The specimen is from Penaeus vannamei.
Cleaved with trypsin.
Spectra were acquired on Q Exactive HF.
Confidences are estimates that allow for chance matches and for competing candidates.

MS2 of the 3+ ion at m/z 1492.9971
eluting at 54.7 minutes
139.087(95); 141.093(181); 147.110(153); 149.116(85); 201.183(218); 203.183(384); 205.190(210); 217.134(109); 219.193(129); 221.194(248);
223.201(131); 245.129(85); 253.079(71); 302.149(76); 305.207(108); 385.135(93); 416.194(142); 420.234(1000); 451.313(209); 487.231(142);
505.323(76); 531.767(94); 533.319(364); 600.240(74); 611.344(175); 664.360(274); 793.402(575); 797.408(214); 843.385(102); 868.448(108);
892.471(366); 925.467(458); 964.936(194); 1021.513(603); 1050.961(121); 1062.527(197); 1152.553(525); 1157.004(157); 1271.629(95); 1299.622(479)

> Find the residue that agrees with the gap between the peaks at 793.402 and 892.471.
Between the peaks lies a gap of 99.069, matching valine (V), for which the residue mass is 99.068.

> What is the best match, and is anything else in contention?
[iTRAQ8plex]-DIMEVEMFPFGNASYEPDGDGWSFTC[Carbamidomethyl]QHGAGEC[Carbamidomethyl]K[iTRAQ8plex]
How sure: 99%

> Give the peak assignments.
IM internal 245.129, PFG internal 302.149, PDGD internal 385.135, PFGN internal 416.194, b1+ 420.234, y1+ 451.313, PFGNA internal 487.231, a2+ 505.323, y7++ 531.767, b2+ 533.319, y2+ 611.344, b3+ 664.360, b4+ 793.402, y4+ 797.408, y12++ 843.385, y5+ 868.448, b5+ 892.471, y6+ 925.467, y14++ 964.936, b6+ 1021.513, y16++ 1050.961, y7+ 1062.527, b7+ 1152.553, y18++ 1157.004, a8+ 1271.629, b8+ 1299.622